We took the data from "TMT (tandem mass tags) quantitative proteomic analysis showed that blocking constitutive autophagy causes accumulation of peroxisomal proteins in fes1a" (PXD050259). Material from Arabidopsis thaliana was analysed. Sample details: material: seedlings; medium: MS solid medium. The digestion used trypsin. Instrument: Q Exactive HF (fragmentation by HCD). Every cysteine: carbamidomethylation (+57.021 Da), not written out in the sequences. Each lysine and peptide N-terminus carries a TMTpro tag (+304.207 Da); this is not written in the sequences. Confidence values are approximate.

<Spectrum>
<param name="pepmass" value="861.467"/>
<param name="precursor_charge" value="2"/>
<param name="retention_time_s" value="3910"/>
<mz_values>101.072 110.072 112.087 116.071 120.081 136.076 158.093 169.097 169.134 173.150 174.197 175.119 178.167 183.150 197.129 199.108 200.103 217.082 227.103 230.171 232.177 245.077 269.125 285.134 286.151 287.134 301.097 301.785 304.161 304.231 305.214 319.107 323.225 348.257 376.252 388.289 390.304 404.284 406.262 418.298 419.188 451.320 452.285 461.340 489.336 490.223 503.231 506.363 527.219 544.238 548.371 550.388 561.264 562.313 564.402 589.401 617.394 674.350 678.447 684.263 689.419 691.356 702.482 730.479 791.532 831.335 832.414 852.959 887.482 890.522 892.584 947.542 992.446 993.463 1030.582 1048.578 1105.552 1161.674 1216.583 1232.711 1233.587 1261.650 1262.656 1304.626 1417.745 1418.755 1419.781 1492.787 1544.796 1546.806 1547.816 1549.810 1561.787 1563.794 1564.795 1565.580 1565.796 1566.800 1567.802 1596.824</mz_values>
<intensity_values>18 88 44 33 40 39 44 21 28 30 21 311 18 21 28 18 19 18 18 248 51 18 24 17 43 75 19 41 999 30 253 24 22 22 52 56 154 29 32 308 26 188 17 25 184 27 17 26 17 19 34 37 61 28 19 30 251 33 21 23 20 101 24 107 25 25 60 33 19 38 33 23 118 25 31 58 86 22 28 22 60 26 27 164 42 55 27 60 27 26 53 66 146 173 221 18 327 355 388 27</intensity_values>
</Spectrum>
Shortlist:
* LAQICGTIAADER (firm)
Mods: only the fixed ones | Bonds covered: 12 of 12 | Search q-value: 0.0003 | Precursor neutral mass: 1720.919 Da
Peak assignments: immonium Q (101.072), immonium R-NH3 (112.087), y1-NH3 (158.093), y1 (175.119), internal AQ (200.103), internal DE-CO (217.082), internal DE (245.077), y2-H2O (286.151), y2-NH3 (287.134), internal CGT-H2O (301.097), y2 (304.161), cleaved tag (305.214), internal CGT (319.107), a1 (390.304), b1 (418.298), y3 (419.188), a2 (461.340), b2 (489.336), y4 (490.223), y5-NH3 (544.238), y5 (561.264), a3 (589.401), b3 (617.394), y6 (674.350), a4 (702.482), b4 (730.479), y8 (832.414), prec-NH3^2 (852.959), b6 (947.542), y9 (992.446), b7-H2O (1030.582), b7 (1048.578), b8 (1161.674), b9 (1232.711), y11 (1233.587), y12 (1304.626), b11 (1418.755), b12 (1547.816)